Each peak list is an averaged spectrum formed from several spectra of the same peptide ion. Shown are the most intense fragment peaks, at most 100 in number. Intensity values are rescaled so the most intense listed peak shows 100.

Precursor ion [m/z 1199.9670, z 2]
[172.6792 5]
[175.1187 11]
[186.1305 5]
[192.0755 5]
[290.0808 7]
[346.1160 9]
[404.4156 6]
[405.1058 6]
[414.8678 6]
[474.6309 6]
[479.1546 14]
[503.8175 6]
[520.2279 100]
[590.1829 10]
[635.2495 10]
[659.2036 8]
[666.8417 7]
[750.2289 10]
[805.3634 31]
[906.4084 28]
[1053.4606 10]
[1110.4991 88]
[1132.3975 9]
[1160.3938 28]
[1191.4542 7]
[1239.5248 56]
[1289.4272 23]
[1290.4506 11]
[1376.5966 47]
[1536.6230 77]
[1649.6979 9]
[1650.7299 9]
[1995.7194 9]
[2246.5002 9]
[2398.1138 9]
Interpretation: C[Carbamidomethyl]EDGQC[Carbamidomethyl]IC[Carbamidomethyl]HEGFTGLDC[Carbamidomethyl]GQR (confident)
Modifications: carbamidomethylation on C1, carbamidomethylation on C6, carbamidomethylation on C8 and carbamidomethylation on C17; Molecular formula: C93H143N31O36S4; Explained intensity: 85%; From protein: Tenascin (Tnc, Q80YX1); Residues: 573-592
Ion assignments:
y1+ +R 175.1187
y4+ +C[Carbamidomethyl]GQ 520.2279
y5+ +D 635.2495
y7+ +GL 805.3634
y8+ +T 906.4084
y9+ +F 1053.4606
y10+ +G 1110.4991
y11+ +E 1239.5248
y12+ +H 1376.5966
y13+ +C[Carbamidomethyl] 1536.6230
y14+ +I 1649.6979
b2+ +C[Carbamidomethyl]E 290.0808
b3+ +D 405.1058
b5+ +GQ 590.1829
b6+ +C[Carbamidomethyl] 750.2289
b9+ +IC[Carbamidomethyl]H 1160.3938
b10+ +E 1289.4272
a9+ 1132.3975
precursor-NH3++ 1191.4542
internal-GQC[Carbamidomethyl] 346.1160
b10+ M+1 1290.4506

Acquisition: Sample origin: Mus musculus. The fragmentation method was HCD.